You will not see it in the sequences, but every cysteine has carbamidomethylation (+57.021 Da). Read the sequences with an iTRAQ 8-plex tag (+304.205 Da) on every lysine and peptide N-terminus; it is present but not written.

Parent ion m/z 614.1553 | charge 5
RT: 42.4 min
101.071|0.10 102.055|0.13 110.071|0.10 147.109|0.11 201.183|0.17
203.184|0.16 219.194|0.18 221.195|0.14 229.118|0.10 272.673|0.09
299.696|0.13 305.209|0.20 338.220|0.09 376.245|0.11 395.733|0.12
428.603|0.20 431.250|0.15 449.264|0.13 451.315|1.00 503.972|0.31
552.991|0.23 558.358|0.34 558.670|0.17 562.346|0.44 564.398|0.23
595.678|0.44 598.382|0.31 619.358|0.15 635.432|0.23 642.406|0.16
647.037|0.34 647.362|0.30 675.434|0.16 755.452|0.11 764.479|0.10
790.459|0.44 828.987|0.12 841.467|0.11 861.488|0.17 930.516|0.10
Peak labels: 451.32 y1; 598.38 y2; 299.70 y2++; 841.47 y5; 376.25 b1; 558.36 b5++; 642.41 b7++; 428.60 b7+++; 755.45 b9++; 503.97 b9+++; 828.99 b10++; 552.99 b10+++; 595.68 b11+++; 619.36 b12+++; 101.07 imm(Q); 102.06 imm(E); 110.07 imm(H); 305.21 whole tag
Likeliest peptide: AHLGKPAPEFQATAVVDGAFK
Confidence: 99%
Elemental formula: C120[13C]21H224N35[15N]3O37 | Mass error: -0.9 ppm | Matched intensity: 51% | Bonds covered: 10 of 20 | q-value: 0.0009 | Neutral mass: 3065.740 Da

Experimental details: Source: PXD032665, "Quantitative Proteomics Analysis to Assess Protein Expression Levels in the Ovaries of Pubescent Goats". Organism(s): Capra hircus. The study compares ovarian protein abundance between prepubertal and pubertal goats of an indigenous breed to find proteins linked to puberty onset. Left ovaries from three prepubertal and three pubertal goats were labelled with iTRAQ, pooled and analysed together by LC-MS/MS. Experimental condition: strain: Anhui white goat; material: ovary; itraq mix: prepubertal and pubertal ovaries. The protease here was trypsin. Instrument | Q Exactive HF.